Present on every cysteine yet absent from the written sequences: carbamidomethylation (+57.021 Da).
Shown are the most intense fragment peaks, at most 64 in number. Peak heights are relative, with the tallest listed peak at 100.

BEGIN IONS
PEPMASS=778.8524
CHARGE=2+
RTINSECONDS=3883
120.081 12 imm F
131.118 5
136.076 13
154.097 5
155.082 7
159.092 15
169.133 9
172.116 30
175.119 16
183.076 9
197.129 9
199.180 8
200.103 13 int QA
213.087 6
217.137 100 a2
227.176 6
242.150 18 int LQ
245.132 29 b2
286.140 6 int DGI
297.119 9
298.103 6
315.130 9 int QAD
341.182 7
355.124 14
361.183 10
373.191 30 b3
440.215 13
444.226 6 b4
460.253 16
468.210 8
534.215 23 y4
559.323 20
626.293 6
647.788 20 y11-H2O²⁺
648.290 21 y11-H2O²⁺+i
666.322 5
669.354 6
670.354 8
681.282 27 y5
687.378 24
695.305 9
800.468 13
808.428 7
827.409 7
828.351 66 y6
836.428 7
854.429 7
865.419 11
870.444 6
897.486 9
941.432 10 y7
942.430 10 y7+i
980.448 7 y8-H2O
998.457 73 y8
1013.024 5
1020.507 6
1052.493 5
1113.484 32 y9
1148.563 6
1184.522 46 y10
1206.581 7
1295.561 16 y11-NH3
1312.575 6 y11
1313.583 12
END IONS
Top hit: MLQADGIFFREDD - 0.99
Modifications: none
Monoisotopic mass: 1555.6977 Da
Mass error: -4.8 ppm
Cleavages seen: 8 of 12
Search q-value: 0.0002
Organism: Mycobacterium tuberculosis
Neutral mass: 1555.690 Da

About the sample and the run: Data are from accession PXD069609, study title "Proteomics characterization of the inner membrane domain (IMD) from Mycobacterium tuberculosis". The sample derives from Mycobacterium tuberculosis TBR27. Membrane domains of Mycobacterium tuberculosis were separated by sucrose density gradient into the inner membrane domain (IMD) and the conventional plasma membrane-cell wall fraction (PM-CW). Proteomes were compared in biological triplicates. A separate IP experiment used PyrD-HA to purify IMD vesicles, with wild-type as negative control. The sample: material: inner membrane domain fraction; medium: Middlebrook 7H9 with OADC. Proteins were digested with trypsin. Note that the instrument was Q Exactive.